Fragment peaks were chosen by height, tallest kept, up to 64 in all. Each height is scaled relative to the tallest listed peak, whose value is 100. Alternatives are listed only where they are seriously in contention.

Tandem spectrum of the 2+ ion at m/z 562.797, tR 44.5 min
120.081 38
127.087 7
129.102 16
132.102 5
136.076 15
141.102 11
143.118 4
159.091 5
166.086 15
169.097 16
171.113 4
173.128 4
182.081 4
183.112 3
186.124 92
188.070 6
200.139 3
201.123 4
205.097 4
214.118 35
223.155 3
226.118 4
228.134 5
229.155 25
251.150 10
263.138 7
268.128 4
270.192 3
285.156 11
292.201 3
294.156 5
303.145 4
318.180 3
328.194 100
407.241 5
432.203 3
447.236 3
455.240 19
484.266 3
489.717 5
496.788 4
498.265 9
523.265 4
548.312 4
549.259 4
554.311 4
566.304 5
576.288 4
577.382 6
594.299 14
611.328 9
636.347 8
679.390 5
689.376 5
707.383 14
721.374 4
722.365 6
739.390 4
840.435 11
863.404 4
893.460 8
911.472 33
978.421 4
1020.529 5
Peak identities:
205.097 → y1
318.180 → y2
455.240 → y3
554.311 → y4
611.328 → y5
739.390 → y6
840.435 → y7
911.472 → y8
214.118 → b2
285.156 → b3
722.365 → y6-NH3
893.460 → y8-H2O
447.236 → y8-H2O^2
268.128 → b3-NH3
186.124 → a2
294.156 → internal GVH
407.241 → internal GVHL
159.091 → immonium W
Peptide: NVATQGVHLW (confidence 99%)
Modified residues: none
Chemical formula: C51H77N15O14
Theoretical neutral mass: 1123.5774 Da
Backbone bonds with an ion: 8 of 9
Order not shown by the fragments: N1-V2

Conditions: Sample from Homo sapiens. Sample details: strain: HEK 293T; extract: chymotrypsin digest. Proteins were subjected to digestion with chymotrypsin. Fragmentation by HCD; spectra measured on Q Exactive.